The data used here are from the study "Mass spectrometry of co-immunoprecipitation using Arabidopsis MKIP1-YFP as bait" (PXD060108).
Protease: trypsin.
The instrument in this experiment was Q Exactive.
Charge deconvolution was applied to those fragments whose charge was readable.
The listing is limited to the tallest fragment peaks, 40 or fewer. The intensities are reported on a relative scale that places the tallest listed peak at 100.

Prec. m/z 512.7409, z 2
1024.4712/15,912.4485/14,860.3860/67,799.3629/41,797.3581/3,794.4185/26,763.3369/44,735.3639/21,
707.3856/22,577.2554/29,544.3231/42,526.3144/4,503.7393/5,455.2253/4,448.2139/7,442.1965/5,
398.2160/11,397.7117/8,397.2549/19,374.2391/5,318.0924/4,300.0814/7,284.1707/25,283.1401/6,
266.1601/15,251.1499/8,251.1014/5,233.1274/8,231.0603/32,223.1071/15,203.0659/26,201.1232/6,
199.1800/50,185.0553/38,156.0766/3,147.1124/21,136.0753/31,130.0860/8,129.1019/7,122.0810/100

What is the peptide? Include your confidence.
1. DDSYFLHK: 99%

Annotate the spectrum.
147.1124 [y(1)] | 284.1707 [y(2)] | 397.2549 [y(3)] | 544.3231 [y(4)] | 707.3856 [y(5)] | 794.4185 [y(6)] | 397.7117 [y(6)^2+] | 455.2253 [y(7)^2+] | 231.0603 [b(2)] | 318.0924 [b(3)] | 129.1019 [y(1)-18] | 130.0860 [y(1)-17] | 266.1601 [y(2)-18] | 526.3144 [y(4)-18] | 300.0814 [b(3)-18] | 203.0659 [a(2)] | 1024.4712 [parent] | 398.2160 [int FLH] | 136.0753 [Y immonium]